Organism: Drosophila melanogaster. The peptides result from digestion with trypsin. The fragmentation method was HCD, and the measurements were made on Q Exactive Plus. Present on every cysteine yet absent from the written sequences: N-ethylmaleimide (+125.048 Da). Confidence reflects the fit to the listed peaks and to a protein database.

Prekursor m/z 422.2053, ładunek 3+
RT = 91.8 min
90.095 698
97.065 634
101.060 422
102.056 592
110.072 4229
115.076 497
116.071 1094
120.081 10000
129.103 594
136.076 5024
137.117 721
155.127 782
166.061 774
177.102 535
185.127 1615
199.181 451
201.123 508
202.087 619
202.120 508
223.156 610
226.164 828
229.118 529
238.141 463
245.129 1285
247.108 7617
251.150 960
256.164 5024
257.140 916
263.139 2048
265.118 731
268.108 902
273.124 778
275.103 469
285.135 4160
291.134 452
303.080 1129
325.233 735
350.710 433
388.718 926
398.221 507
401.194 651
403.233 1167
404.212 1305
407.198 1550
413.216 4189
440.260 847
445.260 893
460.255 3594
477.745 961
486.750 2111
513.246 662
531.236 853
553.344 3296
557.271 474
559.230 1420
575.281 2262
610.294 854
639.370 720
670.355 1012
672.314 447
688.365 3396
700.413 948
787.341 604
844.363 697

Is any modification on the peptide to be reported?
Yes. To be listed: a heavy SILAC label on R10.

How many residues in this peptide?
Residue count: 10.

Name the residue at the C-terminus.
R (arginine).

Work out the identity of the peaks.
102.06: a1, 110.07: imm. H, 120.08: imm. F, 136.08: imm. Y, 185.13: y1, 201.12: int(LD-CO), 202.12: y3²⁺, 223.16: int(HL-CO), 229.12: int(LD), 251.15: int(HL), 256.16: y2, 257.14: int(FH-CO), 265.12: a2, 275.10: b2-H2O, 285.14: int(FH), 398.22: int(FHL), 403.23: y3, 404.21: y7-H2O²⁺, 413.22: y7²⁺, 460.26: y4, 477.75: y8-H2O²⁺, 486.75: y8²⁺, 513.25: int(FHLD), 557.27: y5-H2O, 559.23: b4-H2O, 575.28: y5, 670.36: y6-H2O, 672.31: b5-H2O, 688.37: y6, 787.34: b6-H2O, 844.36: b7-H2O

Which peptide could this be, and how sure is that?
EYFHLDGFAR[Label:13C(6)15N(4)]
Confidence in the match: high, 99%

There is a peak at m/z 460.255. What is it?
The annotation at m/z 460.255 is y4, which stands for the last 4 residues (GFAR), charge 1+.

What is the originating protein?
CG2124 (CG2124, Q86CW0), residues 437 to 446; the same sequence is also encoded elsewhere (other genes: 1).

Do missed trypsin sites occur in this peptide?
No site was missed.